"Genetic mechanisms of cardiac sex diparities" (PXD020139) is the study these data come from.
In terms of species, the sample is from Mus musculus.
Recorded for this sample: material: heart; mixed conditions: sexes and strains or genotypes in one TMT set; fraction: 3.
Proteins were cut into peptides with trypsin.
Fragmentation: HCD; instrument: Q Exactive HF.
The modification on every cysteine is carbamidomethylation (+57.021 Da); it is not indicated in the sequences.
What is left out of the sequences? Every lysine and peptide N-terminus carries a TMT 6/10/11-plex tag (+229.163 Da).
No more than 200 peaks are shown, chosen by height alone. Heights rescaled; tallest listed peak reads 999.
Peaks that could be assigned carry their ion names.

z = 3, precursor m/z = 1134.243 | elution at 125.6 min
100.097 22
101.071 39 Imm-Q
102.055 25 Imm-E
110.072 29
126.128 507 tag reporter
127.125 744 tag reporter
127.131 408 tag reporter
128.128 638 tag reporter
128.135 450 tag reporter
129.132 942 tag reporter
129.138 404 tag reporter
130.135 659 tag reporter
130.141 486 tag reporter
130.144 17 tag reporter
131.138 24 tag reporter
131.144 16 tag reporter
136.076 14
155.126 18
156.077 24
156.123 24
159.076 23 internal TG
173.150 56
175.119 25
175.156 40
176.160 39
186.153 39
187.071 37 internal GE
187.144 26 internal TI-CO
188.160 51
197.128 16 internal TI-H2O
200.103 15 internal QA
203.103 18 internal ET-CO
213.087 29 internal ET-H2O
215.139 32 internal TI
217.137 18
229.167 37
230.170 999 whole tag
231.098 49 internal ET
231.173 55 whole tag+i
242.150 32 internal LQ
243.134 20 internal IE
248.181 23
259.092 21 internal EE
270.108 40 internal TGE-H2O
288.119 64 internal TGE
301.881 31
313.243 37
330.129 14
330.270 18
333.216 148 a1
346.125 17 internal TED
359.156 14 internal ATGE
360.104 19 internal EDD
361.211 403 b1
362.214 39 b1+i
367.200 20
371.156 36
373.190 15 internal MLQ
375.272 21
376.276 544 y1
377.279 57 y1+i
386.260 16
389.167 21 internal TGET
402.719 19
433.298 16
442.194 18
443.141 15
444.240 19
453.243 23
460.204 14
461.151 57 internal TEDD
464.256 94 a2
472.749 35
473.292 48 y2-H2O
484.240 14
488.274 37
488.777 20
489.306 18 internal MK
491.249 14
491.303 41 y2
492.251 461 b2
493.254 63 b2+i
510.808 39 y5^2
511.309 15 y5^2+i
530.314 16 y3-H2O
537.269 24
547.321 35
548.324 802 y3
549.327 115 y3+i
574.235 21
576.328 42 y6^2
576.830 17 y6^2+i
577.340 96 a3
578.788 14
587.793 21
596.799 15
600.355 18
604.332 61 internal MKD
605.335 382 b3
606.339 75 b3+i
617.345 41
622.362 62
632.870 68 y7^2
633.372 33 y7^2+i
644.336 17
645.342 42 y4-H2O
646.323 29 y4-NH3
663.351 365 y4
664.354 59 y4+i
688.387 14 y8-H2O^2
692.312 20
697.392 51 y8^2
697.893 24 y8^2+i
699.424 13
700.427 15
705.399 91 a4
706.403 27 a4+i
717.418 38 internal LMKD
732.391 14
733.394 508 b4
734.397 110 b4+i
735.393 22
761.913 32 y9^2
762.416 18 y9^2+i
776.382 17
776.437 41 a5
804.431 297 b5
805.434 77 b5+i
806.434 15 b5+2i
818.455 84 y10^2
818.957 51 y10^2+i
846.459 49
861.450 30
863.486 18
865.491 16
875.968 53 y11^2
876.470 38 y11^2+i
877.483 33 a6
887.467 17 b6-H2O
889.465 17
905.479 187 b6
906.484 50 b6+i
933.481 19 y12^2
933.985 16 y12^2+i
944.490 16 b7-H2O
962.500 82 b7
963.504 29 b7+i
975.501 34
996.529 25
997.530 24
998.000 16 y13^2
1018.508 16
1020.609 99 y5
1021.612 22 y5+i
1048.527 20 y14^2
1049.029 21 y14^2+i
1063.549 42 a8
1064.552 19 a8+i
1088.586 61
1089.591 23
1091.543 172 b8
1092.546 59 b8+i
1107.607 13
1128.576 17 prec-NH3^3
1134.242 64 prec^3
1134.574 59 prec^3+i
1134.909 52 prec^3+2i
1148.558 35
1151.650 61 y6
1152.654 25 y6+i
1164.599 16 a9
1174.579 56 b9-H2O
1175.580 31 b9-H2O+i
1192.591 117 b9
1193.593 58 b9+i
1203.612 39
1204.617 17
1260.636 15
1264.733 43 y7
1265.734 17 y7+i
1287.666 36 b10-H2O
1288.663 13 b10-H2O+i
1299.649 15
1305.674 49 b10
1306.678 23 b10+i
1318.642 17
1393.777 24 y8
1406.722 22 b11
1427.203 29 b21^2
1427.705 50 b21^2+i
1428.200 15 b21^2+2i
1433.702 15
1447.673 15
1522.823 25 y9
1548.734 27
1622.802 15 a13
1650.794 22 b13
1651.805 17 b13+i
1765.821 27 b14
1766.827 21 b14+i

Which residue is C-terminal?
K = lysine.

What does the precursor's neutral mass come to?
In daltons, 3399.707, from (m/z − 1.00728) × 3.

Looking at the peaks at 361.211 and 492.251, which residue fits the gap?
With a residue mass of 131.040, methionine (M) matches the gap of 131.040.

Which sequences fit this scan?
MMLQATGETITEDDIEELMKDGDK, confident

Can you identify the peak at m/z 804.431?
Assignment for m/z 804.431: b5, i.e. the first 5 residues (MMLQA), charge 1+.

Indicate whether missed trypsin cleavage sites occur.
1 altogether: after K20.

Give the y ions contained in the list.
y1, y2, y3, y4, y5, y6, y7, y8, y9, y10, y11, y12, y13 and y14.

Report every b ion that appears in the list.
b1, b2, b3, b4, b5, b6, b7, b8, b9, b10, b11, b13, b14 and b21.